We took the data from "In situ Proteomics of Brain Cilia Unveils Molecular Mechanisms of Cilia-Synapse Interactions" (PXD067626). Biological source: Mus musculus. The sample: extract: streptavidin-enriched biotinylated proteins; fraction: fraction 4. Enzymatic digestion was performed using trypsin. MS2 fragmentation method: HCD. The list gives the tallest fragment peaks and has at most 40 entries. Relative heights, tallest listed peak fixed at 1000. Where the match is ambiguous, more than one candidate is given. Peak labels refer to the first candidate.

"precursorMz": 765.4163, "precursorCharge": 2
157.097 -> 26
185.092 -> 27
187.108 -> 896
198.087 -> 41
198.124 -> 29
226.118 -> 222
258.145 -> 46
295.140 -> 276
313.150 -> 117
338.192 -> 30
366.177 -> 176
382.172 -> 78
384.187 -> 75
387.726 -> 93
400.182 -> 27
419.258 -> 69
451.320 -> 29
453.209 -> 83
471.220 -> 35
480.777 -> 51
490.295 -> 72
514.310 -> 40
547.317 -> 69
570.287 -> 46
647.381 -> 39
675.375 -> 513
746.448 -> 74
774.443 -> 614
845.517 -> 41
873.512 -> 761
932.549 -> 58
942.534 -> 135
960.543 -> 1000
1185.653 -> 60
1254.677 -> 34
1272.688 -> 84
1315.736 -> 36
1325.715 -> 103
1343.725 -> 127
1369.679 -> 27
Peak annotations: 187.108 (y2), 258.145 (y3), 570.287 (y6), 419.258 (b1), 490.295 (b2), 547.317 (b3), 675.375 (b4), 774.443 (b5), 873.512 (b6), 960.543 (b7), 1185.653 (b9), 1272.688 (b10), 1343.725 (b11), 942.534 (b7-H2O), 1254.677 (b10-H2O), 1325.715 (b11-H2O), 647.381 (a4), 746.448 (a5), 845.517 (a6), 932.549 (a7), 1315.736 (a11), 157.097 (internal SP-CO), 185.092 (internal SP), 198.124 (internal PQ-CO), 226.118 (internal PQ), 295.140 (internal SPQ-H2O), 313.150 (internal SPQ), 384.187 (internal PQSA), 400.182 (internal SPQS)
Ranking:
* (tmtpro)-NAGQVVSPQSAPA (confidence 0.99)
Modifications: a TMTpro tag on the N-terminus
Formula: C59[13C]7H109N17[15N]2O22
Theoretical neutral mass: 1528.8170 Da
Explained intensity: 89%
Bond coverage: 10 of 12
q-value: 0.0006
Protein match: Sodium-driven chloride bicarbonate exchanger (Slc4a10, Q5DTL9)
Protein positions: 255-267
Species: Mus musculus
Peptide ends: one end was not made by the enzyme